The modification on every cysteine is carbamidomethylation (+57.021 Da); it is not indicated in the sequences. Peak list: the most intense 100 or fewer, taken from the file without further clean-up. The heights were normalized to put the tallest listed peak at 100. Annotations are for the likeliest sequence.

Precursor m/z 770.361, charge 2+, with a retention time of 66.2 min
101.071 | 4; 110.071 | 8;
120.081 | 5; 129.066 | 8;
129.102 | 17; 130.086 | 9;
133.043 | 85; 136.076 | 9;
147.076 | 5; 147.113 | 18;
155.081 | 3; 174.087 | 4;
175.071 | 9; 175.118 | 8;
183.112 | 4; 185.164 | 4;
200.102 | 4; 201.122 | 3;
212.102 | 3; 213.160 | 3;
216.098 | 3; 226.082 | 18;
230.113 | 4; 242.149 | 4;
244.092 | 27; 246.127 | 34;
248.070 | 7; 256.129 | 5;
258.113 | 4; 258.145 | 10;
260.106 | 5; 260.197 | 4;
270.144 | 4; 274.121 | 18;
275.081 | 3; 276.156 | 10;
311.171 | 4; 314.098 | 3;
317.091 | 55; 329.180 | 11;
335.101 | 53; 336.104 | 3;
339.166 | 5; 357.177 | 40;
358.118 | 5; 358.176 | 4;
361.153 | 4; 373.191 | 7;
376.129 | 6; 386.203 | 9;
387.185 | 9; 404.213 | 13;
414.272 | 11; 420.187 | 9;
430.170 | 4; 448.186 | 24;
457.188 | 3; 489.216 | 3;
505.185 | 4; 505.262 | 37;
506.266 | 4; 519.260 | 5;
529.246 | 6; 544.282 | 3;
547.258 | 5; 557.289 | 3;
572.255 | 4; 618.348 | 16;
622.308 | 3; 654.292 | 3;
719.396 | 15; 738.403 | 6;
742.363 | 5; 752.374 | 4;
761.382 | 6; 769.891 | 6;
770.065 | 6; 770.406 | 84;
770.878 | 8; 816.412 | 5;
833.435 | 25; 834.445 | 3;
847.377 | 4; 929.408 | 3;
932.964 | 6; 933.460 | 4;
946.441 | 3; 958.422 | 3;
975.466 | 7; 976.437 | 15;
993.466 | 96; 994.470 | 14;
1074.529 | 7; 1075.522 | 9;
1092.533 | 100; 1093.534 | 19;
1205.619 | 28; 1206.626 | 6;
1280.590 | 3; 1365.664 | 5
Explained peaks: 147.113 -> y1, 276.156 -> y2, 404.213 -> y3, 505.262 -> y4, 618.348 -> y5, 719.396 -> y6, 833.435 -> y7, 993.466 -> y8, 1092.533 -> y9, 1205.619 -> y10, 175.071 -> b2, 335.101 -> b3, 448.186 -> b4, 547.258 -> b5, 129.102 -> y1-H2O, 130.086 -> y1-NH3, 258.145 -> y2-H2O, 386.203 -> y3-H2O, 387.185 -> y3-NH3, 816.412 -> y7-NH3, 976.437 -> y8-NH3, 1074.529 -> y9-H2O, 317.091 -> b3-H2O, 430.170 -> b4-H2O, 529.246 -> b5-H2O, 147.076 -> a2, 519.260 -> a5, 185.164 -> int. IV-CO, 212.102 -> int. TQ-H2O, 213.160 -> int. IV, 216.098 -> int. NT, 230.113 -> int. TQ, 246.127 -> int. CI-CO, 248.070 -> int. SC, 260.106 -> int. VC, 274.121 -> int. CI, 275.081 -> int. CN, 311.171 -> int. NTL-H2O, 329.180 -> int. NTL, 358.118 -> int. CNT-H2O, 361.153 -> int. SCI, 373.191 -> int. CIV, 376.129 -> int. CNT, 489.216 -> int. CNTL, 101.071 -> Imm-Q, 133.043 -> Imm-C(cam), 336.104 -> b3 isotope, 506.266 -> y4 isotope, 834.445 -> y7 isotope, 994.470 -> y8 isotope, 1093.534 -> y9 isotope, 1206.626 -> y10 isotope
Ranked matches:
* SSCIVCNTLTQEK, 0.99
Modifications: only the fixed ones; Elemental formula: C61H106N18O24S2; Calculated monoisotopic mass: 1538.7069 Da; Share of listed intensity explained: 69%; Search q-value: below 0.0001; From protein: Galectin-8 (Lgals8, Q9JL15); Protein positions: 72-84; Taxon: Mus musculus; Neutral mass: 1538.707 Da; Order taken from the database: none

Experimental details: Origin (species): Mus musculus. Sample conditions: genotype: wild type; material: intestine; extract: integral membrane fraction (carbonate-extracted); time: adult. enzyme=trypsin.